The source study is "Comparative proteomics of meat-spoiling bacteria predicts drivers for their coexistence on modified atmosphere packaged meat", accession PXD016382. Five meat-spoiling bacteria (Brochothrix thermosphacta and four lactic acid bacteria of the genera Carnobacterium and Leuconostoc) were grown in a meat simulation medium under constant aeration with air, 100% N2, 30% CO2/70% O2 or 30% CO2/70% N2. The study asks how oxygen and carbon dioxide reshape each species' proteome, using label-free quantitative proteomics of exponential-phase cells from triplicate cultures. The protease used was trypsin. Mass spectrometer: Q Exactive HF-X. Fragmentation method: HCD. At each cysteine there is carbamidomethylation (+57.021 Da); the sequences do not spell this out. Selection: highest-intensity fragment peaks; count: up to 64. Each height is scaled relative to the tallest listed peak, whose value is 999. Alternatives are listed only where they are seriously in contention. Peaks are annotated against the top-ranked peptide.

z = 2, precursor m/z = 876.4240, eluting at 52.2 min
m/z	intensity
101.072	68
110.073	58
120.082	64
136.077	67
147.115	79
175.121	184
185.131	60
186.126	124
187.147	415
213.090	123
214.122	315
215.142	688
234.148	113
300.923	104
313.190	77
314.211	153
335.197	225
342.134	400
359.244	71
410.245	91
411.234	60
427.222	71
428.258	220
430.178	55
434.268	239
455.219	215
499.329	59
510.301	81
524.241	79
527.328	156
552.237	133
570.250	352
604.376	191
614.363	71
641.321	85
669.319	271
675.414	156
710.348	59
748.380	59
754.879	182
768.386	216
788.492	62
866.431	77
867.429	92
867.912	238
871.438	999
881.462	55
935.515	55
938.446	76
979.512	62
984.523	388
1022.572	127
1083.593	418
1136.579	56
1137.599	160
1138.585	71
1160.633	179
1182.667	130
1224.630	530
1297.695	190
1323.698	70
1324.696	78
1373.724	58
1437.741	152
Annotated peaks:
  101.07 imm. Q
  120.08 imm. F
  175.12 y1
  430.18 b3
  754.88 y11++
  867.91 parent-NH3++
  938.45 y7
Peptide: NEWLRDEEQVFMR
Posterior probability: 0.90
PTMs: none; Molecular formula: C76H114N22O24S; Error: +13.5 ppm; Matched intensity: 8%; Protein: D-alanine--D-alanine ligase (ddl, A0AAW9JSS1); Residues: 155-167; Organism: Carnobacterium maltaromaticum